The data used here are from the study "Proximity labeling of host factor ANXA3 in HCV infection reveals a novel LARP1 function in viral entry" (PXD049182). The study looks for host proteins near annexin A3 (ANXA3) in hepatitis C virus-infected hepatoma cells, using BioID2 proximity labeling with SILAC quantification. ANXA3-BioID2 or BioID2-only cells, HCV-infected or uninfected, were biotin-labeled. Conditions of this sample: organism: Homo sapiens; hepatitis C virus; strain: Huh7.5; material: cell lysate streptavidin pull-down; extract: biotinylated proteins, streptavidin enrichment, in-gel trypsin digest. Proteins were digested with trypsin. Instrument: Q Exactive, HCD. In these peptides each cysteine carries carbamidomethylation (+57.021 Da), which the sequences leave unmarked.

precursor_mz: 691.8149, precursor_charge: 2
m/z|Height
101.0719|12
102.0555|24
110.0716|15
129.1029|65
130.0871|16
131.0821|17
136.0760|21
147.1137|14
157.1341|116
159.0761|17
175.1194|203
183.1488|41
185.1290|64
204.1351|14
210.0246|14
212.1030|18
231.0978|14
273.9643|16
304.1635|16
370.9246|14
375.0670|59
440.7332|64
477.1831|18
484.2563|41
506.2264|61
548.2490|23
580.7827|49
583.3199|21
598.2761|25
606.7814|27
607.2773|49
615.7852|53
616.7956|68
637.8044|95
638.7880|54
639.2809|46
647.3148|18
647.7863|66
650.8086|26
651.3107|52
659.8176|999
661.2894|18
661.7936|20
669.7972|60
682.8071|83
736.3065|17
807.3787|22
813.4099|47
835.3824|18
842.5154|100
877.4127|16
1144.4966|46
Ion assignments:
- y1, 175.1194
- y2, 304.1635
- y4, 548.2490
- y5, 647.3148
- y7, 877.4127
- b2, 159.0761
- b5, 506.2264
- b6, 607.2773
- b7, 736.3065
- b8, 835.3824
- y4-64, 484.2563
- y5-64, 583.3199
- y7-64, 813.4099
- a2, 131.0821
- parent-64^2, 659.8176
- parent-18^2, 682.8071
- E immonium, 102.0555
Likeliest peptide: GTPLDTEVPM(+15.99)ER with a sodium ion in place of a proton (+21.982 Da) (unlocalised)
Probability: 90%
Protein: Pyruvate carboxylase, mitochondrial (PC, P11498)
Location: 819-830